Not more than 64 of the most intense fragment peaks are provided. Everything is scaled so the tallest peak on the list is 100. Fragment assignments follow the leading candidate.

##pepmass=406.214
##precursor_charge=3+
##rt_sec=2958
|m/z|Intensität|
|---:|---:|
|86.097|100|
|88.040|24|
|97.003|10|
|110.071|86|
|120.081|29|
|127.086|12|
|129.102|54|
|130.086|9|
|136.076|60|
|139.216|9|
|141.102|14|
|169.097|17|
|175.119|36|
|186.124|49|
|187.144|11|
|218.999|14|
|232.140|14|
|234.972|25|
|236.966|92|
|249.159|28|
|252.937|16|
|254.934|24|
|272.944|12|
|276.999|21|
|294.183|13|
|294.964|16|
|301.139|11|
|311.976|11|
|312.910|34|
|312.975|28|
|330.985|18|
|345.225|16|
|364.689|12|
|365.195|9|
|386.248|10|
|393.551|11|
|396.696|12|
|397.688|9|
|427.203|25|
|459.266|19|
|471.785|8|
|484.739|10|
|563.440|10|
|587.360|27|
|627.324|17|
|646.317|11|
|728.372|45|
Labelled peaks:
| m/z | ion |
|---|---|
| 86.097 | immonium L/I |
| 88.040 | a(1) |
| 175.119 | y(1) |
| 232.140 | y(2) |
| 294.183 | y(5) 2+ |
| 345.225 | y(3) |
| 386.248 | y(7) 2+ |
| 459.266 | y(4) |
| 484.739 | b(9)-NH3 2+ |
| 587.360 | y(5) |
Matches:
#1 DNTDALKNIGR [99%]
Mods: none
Calculated mass: 1215.6208 Da
Explained intensity: 23%
Protein match: Formyltetrahydrofolate deformylase (purU, A0ABN3ZA75)
Order taken from the database: D1-D4, A5-L6

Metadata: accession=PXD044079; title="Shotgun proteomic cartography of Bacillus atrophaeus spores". The sample was obtained from Bacillus atrophaeus ATCC 9372. The sample: strain: ATCC 9372; material: spores; extract: SDS-PAGE single band, trypsin digest. Protein digestion was performed with trypsin. Instrument used: Q Exactive HF.